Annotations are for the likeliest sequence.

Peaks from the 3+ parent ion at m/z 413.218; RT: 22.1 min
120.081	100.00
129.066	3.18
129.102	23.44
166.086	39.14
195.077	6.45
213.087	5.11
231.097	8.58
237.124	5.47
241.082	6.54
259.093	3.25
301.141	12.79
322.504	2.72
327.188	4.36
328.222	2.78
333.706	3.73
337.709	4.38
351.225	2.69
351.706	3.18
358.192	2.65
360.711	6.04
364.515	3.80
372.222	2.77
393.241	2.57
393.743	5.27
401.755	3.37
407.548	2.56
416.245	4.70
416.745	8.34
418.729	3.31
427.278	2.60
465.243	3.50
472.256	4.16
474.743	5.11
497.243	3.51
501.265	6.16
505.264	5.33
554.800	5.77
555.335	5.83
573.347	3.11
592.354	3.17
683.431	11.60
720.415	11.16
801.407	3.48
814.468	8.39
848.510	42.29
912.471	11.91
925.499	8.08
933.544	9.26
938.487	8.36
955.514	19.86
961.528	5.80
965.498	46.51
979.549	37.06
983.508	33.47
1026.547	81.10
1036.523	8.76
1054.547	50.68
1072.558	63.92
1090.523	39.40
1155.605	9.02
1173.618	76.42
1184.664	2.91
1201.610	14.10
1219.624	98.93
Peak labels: 166.09 (y1), 237.12 (y2), 592.35 (y5), 720.42 (y6), 360.71 (y6 2+), 848.51 (y7), 979.55 (y8), 327.19 (y8 3+), 554.80 (y9 2+), 259.09 (b2), 501.27 (b8 2+), 1072.56 (b9), 416.25 (y7-NH3 2+), 241.08 (b2-H2O), 912.47 (b7-H2O), 983.51 (b8-H2O), 1054.55 (b9-H2O), 231.10 (a2), 427.28 (internal-RKAA), 120.08 (F immonium)
Call: EEMKQRKAAF 99%
Modified residues: none; Theoretical neutral mass: 1236.6285 Da; Matched intensity: 43%; Cleavages seen: 7 of 9; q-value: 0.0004; Order not fixed by the main ion series: R6-A8

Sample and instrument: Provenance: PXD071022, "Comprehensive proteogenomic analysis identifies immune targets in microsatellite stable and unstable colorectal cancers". The sample material stems from Homo sapiens. No protease was added before measurement. Source instrument: Orbitrap Ascend.